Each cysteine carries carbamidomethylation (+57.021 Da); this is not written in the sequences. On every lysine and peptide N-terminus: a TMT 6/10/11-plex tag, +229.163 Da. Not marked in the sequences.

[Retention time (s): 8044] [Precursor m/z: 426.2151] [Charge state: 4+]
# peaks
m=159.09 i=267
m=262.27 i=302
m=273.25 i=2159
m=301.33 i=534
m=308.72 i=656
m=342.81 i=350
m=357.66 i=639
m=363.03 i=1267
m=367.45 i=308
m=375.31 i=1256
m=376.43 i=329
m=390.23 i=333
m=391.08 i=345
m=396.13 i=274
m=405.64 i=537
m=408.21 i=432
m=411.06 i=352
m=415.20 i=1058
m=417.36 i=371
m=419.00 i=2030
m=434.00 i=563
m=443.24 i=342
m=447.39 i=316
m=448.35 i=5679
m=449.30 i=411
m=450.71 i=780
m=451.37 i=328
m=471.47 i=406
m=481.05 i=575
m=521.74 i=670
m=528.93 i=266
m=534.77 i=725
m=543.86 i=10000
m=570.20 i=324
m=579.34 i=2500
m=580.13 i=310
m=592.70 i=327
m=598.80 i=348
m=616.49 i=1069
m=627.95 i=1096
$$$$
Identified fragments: 262.27 = y2; 375.31 = y3; 415.20 = y7(2+); 543.86 = y9(2+); 579.34 = y10(2+); 627.95 = y11(2+); 301.33 = b1; 448.35 = b2; 616.49 = b4; 273.25 = a1 or b3(2+); 159.09 = immonium W; 376.43 = y3 iso1; 449.30 = b2 iso1
Proposed peptide: AFPAWADTSILSR and a calcium ion in place of two protons (+37.947 Da), position not fixed by the fragments
Confidence: 90%
Protein's organism: Mus musculus

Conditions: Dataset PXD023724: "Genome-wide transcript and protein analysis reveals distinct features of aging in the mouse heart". The sample was obtained from Mus musculus. Conditions of this sample: strain: Diversity Outbred; material: heart; mixed in run: 10 mice of ages 6, 12 and 18 months, both sexes. Digested with trypsin. MS/MS on Orbitrap Fusion, fragmentation by CID. Fragments were measured at unit resolution, so match them within 0.5 m/z.